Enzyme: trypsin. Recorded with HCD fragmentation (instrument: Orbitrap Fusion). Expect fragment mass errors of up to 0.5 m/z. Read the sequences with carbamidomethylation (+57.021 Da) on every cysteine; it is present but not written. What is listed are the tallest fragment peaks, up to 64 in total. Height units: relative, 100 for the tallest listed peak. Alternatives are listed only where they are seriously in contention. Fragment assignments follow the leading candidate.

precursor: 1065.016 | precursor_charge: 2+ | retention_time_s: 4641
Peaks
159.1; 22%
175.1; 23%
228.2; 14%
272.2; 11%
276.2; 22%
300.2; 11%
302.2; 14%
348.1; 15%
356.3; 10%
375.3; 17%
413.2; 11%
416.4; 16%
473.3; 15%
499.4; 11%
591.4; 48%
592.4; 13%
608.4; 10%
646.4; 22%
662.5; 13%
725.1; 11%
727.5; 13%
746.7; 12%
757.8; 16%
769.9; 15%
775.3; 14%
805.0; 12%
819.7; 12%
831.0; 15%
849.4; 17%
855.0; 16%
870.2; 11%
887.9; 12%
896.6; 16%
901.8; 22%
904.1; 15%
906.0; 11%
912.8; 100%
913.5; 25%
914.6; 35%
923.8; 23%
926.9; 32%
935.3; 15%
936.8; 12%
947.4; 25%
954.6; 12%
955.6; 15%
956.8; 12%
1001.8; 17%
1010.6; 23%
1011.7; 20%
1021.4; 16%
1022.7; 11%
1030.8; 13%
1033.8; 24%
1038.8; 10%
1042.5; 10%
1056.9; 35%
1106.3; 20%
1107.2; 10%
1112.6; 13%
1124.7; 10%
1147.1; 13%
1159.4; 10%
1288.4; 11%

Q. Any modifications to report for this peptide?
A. Yes, the peptide has oxidation on M6.

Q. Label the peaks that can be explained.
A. 175.1 = y1 +R, 276.2 = y2 +T, 375.3 = y3 +V, 591.4 = y5 +SE, 662.5 = y6 +A, 896.6 = y8 +SF, 1010.6 = y9 +N, 914.6 = y16 2+, 302.2 = b3 +STI, 416.4 = b4 +N, 499.4 = b5-H2O, 646.4 = b6-H2O, 592.4 = y5 isotope

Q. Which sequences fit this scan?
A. STINTM[Oxidation]VDQLNSFASEVTR [0.99]

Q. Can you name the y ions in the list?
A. y1, y2, y3, y5, y6, y8, y9 and y16.

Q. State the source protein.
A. histidine kinase (KEC54_09565, A0AAX3WLS2), residues 231 to 249 (not unique: other genes encoding it, 1).